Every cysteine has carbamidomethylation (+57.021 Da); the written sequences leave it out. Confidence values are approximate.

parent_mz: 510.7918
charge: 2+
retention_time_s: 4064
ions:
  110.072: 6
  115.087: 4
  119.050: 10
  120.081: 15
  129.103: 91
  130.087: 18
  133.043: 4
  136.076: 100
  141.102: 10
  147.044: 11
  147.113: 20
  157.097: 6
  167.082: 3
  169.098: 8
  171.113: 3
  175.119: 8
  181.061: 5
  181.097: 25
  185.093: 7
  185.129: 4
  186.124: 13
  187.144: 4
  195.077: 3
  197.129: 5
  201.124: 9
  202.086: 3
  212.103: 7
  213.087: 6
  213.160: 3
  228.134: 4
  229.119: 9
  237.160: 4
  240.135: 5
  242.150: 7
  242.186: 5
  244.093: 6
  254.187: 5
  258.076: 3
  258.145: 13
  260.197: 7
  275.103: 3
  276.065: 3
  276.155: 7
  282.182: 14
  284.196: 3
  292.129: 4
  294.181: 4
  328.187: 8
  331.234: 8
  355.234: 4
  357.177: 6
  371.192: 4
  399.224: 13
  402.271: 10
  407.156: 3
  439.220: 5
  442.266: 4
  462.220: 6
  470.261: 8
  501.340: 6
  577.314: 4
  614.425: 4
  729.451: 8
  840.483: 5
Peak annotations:
147.113,y1
260.197,y2
331.234,y3
402.271,y4
501.340,y5
614.425,y6
729.451,y7
292.129,b2
407.156,b3
129.103,y1-H2O
130.087,y1-NH3
242.186,y2-H2O
840.483,y8-NH3
275.103,b2-NH3
242.150,int(VAA)
284.196,int(IVA)
328.187,int(DIV)
355.234,int(IVAA)
357.177,int(QDI)
399.224,int(DIVA)
136.076,imm Y
Call: YQDIVAAIK [0.99]
Formula: C47H77N11O14
Calculated mass: 1019.5651 Da
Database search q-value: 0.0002
Species: Mus musculus
Precursor neutral mass: 1019.569 Da

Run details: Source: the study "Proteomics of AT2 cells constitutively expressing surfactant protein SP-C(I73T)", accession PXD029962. The sample is from Mus musculus. Recorded for this sample: strain: C57BL/6J; material: isolated lung alveolar type 2 cells; genotype: wild type (WT/CreERT). Proteolytic enzyme: trypsin. Fragment spectra were generated by HCD and measured on Q Exactive HF.